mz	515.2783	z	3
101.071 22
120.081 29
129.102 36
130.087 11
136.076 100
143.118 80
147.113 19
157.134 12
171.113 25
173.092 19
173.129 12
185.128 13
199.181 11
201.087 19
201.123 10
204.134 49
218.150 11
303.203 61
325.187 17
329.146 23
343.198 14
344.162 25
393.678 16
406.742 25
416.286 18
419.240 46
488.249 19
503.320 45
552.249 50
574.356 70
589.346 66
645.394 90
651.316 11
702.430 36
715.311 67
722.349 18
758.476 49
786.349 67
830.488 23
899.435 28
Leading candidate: KFEM(+15.99)YALAASIVGK
Match confidence: almost certain, 99%
Precursor mass error: +1.0 ppm
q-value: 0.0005
From protein: Alkyl hydroperoxide reductase AhpD (ahpD, A0AAW9CYW3)
Fragment annotation:
* 136.076 = immonium Y
* 645.394 = y7
* 574.356 = y6
* 715.311 = b5
* 786.349 = b6
* 303.203 = y3
* 552.249 = b4
* 758.476 = y8
* 204.134 = y2
* 503.320 = y5
* 129.102 = y1-H2O
* 120.081 = immonium F
* 899.435 = b7
* 147.113 = y1
* 488.249 = b4-CH4SO
* 416.286 = y4
* 722.349 = b6-CH4SO
* 393.678 = b6^2
* 343.198 = internal LAAS
* 185.128 = internal AL
* 157.134 = internal AL-CO
* 173.129 = internal SI-CO
* 130.087 = y1-NH3
* 651.316 = b5-CH4SO
* 201.123 = internal SI

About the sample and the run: Organisms in this study: Homo sapiens and Burkholderia thailandensis. Proteins were proteolysed with trypsin. Analysis was carried out on Q Exactive.